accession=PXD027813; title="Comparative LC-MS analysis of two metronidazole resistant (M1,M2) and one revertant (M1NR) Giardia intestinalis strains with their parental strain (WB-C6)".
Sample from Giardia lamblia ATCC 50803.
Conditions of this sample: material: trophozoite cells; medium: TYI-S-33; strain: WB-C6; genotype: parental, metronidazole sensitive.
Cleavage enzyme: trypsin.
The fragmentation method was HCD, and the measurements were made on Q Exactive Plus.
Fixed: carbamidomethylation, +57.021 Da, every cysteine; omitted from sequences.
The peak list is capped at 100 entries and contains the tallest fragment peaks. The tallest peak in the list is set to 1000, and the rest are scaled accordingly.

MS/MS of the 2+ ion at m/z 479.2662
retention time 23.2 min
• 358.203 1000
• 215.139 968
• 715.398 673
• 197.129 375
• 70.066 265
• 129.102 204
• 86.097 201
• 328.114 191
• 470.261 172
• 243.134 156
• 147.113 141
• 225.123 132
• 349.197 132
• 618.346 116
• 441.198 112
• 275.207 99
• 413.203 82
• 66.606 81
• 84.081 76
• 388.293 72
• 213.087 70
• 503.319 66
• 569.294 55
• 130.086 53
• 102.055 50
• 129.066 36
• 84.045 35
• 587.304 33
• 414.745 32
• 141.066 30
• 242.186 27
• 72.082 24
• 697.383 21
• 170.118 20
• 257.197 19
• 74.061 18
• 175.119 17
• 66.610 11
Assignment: ELPDDIKK [0.99]
Mods: none | Mass error: -0.0 ppm | Explained intensity: 88% | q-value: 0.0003
Peak annotations:
m/z 70.066: imm(P)
m/z 84.045: imm(E-H2O)
m/z 84.081: imm(K-NH3)
m/z 86.097: imm(L/I)
m/z 102.055: a1
m/z 129.102: y1-H2O
m/z 130.086: y1-NH3
m/z 147.113: y1
m/z 213.087: internal-PD
m/z 215.139: a2
m/z 225.123: b2-H2O
m/z 242.186: internal-IK
m/z 243.134: b2
m/z 257.197: y2-H2O
m/z 275.207: y2
m/z 328.114: internal-PDD
m/z 349.197: y6-H2O 2+
m/z 358.203: y6 2+
m/z 388.293: y3
m/z 414.745: y7 2+
m/z 441.198: internal-LPDD
m/z 470.261: p-H2O 2+
m/z 503.319: y4
m/z 569.294: internal-PDDIK
m/z 618.346: y5
m/z 697.383: y6-H2O
m/z 715.398: y6